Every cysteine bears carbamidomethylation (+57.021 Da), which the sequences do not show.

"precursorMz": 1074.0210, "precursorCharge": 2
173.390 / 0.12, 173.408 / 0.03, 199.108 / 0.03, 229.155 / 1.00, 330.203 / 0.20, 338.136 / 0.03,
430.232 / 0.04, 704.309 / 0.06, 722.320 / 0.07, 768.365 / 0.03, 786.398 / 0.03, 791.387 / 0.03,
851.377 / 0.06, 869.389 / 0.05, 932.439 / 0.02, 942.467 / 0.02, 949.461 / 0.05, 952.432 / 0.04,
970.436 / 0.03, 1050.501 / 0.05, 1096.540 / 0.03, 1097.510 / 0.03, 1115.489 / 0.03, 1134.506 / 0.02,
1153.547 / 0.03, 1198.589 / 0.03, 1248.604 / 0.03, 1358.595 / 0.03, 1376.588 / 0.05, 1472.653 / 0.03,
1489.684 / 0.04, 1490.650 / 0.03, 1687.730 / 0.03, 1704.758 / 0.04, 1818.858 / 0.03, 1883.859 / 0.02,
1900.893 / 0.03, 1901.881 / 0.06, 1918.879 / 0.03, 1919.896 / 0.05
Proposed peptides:
1) SYSPTWFTYNELSQITPL [near certain]
Modifications: none
Calculated mass: 2146.0259 Da
Intensity explained: 76%
Bonds covered: 9 of 17
From protein: Periplasmic oligopeptide-binding protein (oppA, A0A0D8FXN5)
Neutral mass: 2146.027 Da
Order not shown by the fragments: S1-S3, P4-W6, Y9-E11, S13-Q14, P17-L18
Peaks accounted for:
m/z 199.108: int(PT)
m/z 229.155: y2
m/z 330.203: y3
m/z 338.136: b3
m/z 430.232: int(SQIT)
m/z 704.309: b6-H2O
m/z 722.320: b6
m/z 851.377: b7-H2O
m/z 869.389: b7
m/z 952.432: b8-H2O
m/z 970.436: b8
m/z 1115.489: b9-H2O
m/z 1358.595: b11-H2O
m/z 1376.588: b11
m/z 1472.653: b12-NH3
m/z 1489.684: b12
m/z 1687.730: b14-NH3
m/z 1704.758: b14
m/z 1900.893: b16-H2O
m/z 1901.881: b16-NH3
m/z 1918.879: b16
m/z 1919.896: b16 iso1

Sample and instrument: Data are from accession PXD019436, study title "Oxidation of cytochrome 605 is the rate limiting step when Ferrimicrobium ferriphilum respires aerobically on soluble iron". The sample was sourced from Ferrimicrobium acidiphilum DSM 19497. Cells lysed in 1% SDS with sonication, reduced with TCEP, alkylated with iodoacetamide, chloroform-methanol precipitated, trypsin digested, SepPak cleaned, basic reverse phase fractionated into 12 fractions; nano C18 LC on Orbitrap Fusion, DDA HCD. Sample conditions: run type: fraction series; strain: DSM 19497; material: cells; fraction: basic reverse phase fraction 02. The proteins underwent trypsin digestion. How were the spectra acquired? On Orbitrap Fusion, using HCD.